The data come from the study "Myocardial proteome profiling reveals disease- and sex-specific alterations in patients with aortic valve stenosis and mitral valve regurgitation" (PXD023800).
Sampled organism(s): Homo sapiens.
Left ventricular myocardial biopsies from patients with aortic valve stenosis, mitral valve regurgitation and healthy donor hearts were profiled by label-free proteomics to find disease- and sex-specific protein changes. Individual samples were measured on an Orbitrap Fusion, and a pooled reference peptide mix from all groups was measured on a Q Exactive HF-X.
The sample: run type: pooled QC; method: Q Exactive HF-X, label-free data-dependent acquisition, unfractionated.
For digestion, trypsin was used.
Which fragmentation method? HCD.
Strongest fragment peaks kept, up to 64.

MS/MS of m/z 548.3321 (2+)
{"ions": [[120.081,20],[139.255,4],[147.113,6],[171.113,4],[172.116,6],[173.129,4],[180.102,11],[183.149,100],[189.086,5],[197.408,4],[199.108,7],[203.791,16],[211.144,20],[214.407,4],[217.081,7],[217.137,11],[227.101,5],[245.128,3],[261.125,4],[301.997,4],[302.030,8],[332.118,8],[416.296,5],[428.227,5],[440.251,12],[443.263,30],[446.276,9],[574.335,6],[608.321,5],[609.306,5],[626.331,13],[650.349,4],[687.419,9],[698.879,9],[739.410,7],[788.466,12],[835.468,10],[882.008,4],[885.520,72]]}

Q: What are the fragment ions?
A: y1 +K 147.113, y3 +WI 446.276, y4 +Q 574.335, y5 +I 687.419, y6 +T 788.466, y7 +P 885.520, y7 2+ 443.263, b2 +PI 211.144, a2 183.149, internal PT-CO 171.113, internal PT 199.108, internal IQW 428.227, internal PTIQ 440.251, internal PTIQW 626.331, internal PTIQWI 739.410

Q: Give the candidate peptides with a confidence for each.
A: PIPTIQWIK - near certain